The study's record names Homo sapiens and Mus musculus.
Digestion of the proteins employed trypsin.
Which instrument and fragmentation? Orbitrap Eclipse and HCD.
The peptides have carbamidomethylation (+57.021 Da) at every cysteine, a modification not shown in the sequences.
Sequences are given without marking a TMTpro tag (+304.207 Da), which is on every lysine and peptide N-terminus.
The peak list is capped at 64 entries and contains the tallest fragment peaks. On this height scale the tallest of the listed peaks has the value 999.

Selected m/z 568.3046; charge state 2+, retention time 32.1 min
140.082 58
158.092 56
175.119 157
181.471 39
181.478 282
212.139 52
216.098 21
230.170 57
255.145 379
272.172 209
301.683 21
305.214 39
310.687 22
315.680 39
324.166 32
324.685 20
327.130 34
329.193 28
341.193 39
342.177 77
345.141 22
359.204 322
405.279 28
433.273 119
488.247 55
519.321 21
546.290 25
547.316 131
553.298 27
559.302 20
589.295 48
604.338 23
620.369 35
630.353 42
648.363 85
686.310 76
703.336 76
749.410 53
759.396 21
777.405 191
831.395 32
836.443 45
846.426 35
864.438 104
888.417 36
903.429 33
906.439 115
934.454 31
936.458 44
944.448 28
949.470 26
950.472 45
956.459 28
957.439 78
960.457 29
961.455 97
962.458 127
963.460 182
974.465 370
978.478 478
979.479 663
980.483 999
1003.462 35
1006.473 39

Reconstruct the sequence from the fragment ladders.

Converting the precursor at m/z 568.3046 (2+) to neutral mass gives 1134.595 Da.

y ions, from the C-terminus, starting at water plus a proton (19.018):
y1 175.119: +156.101 = R
y2 272.172: +97.053 = P
y3 359.204: +87.032 = S
y4 488.247: +129.043 = E
y5 589.295: +101.048 = T
y6 703.336: +114.041 = N
Remaining mass between the last y ion and MH+: 432.27 = Q with the terminal +304.21

The b ladder begins at 1.007 (a proton) and is read from the N-terminus:
b1 433.273: +432.266 = Q with the terminal +304.21
b2 547.316: +114.043 = N
b3 648.363: +101.047 = T
b4 777.405: +129.042 = E
b5 864.438: +87.033 = S
Last b -> MH+ - H2O (whole peptide): 253.15 = a gap that fits P + R (order open)

The matching sequence is QNTESPR, which has a calculated mass of 1134.595 Da.

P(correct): 99%
Peaks accounted for: 175.119 -> y1 +R, 272.172 -> y2 +P, 359.204 -> y3 +S, 488.247 -> y4 +E, 589.295 -> y5 +T, 703.336 -> y6 +N, 433.273 -> b1 +Q, 547.316 -> b2 +N, 648.363 -> b3 +T, 777.405 -> b4 +E, 864.438 -> b5 +S, 158.092 -> y1-NH3, 255.145 -> y2-NH3, 341.193 -> y3-H2O, 342.177 -> y3-NH3, 686.310 -> y6-NH3, 630.353 -> b3-H2O, 759.396 -> b4-H2O, 846.426 -> b5-H2O, 405.279 -> a1, 519.321 -> a2, 620.369 -> a3, 749.410 -> a4, 836.443 -> a5, 559.302 -> precursor-H2O++, 327.130 -> int(NTE-H2O), 345.141 -> int(NTE), 305.214 -> intact tag